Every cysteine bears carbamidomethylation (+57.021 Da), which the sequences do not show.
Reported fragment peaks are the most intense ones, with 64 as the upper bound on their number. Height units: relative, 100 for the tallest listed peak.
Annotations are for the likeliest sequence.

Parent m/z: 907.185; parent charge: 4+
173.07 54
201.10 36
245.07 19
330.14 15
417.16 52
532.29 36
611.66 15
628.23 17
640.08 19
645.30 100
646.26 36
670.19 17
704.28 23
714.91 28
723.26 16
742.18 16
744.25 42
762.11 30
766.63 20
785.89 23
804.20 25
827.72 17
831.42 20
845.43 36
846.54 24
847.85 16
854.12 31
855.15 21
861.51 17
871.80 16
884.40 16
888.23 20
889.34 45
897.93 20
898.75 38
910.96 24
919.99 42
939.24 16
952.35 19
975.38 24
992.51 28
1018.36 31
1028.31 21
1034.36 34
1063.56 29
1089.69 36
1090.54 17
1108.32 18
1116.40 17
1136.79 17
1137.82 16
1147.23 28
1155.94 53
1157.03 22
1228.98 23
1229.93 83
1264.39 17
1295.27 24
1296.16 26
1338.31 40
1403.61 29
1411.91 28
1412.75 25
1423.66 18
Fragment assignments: {"y3 +QNR": 417.16, "y4 +D": 532.29, "y5 +I": 645.30, "y6 +V": 744.25, "y7 +T": 845.43, "y8 +F": 992.51, "y9 +A": 1063.56, "y17²⁺": 1034.36, "y19²⁺ +DQ": 1155.94, "y20²⁺ +F": 1228.98, "y22²⁺ +SM": 1338.31, "y23²⁺ +F": 1411.91, "b2 +TV": 201.10, "b3 +E": 330.14, "y5-NH3": 628.23, "a2": 173.07, "a14": 1403.61, "y5 13C": 646.26, "y7 13C": 846.54}
Proposed peptides:
* TVEGGSSSVFSMFDQTQIQEFKEAFTVIDQNR, 90%
PTMs: none; Chemical formula: C158H241N41O55S; Calculated mass: 3624.7042 Da; Intensity explained: 40%; Cleavages seen: 14 of 31; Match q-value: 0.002; From protein: Myosin regulatory light chain 11 (MYL11, Q96A32); Position in protein: 10-41; Species: Homo sapiens; Observed mass: 3624.711 Da; Order not fixed by the main ion series: T1-V2, G4-V9, S11-M12, D14-Q15, T16-E23, Q30-R32

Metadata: The sample analysed here came from Homo sapiens. The sample: material: skeletal muscle biopsy; clinical group: healthy (no neuromuscular disorder); extract: whole tissue protein lysate, tryptic digest. Peptides were generated by digestion with trypsin. Data were collected with HCD fragmentation on Orbitrap Fusion Lumos. Fragments were measured at unit resolution, so match them within 0.5 m/z.